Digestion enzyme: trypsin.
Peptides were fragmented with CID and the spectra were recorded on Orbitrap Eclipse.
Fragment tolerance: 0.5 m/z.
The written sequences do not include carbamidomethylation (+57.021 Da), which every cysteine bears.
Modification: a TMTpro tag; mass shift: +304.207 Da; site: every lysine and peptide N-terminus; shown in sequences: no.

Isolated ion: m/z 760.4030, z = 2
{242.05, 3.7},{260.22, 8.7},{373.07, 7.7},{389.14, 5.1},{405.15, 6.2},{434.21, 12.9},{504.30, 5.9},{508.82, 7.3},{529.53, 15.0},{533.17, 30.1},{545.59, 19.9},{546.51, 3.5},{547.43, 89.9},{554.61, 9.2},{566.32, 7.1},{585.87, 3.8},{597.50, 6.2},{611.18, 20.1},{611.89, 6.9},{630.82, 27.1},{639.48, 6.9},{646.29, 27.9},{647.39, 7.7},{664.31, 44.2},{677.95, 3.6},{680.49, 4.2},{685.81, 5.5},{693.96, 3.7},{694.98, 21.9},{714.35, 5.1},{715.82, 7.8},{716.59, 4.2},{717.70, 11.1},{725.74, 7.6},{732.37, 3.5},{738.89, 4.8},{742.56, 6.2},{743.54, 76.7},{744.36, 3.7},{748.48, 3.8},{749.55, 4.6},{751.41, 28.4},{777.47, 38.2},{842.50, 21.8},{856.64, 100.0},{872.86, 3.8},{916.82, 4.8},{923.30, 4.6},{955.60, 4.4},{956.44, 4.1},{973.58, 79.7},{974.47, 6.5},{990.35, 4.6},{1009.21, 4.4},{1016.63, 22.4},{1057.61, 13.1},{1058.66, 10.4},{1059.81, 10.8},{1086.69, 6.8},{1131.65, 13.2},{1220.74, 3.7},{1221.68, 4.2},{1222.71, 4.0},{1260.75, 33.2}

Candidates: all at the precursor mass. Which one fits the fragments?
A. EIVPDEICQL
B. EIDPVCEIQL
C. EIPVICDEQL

Result: C, EIPVICDEQL. b and y ions with a match: 10 for A, 7 for B and 14 for C.

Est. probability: 0.99
Identified fragments: 260.22 y2; 389.14 y3; 504.30 y4; 664.31 y5; 777.47 y6; 973.58 y8; 1086.69 y9; 434.21 b1; 547.43 b2; 743.54 b4; 856.64 b5; 1016.63 b6; 1131.65 b7; 1260.75 b8; 646.29 y5-H2O; 955.60 y8-H2O; 529.53 b2-H2O; 751.41 prec-H2O++; 744.36 b4 M+1; 974.47 y8 M+1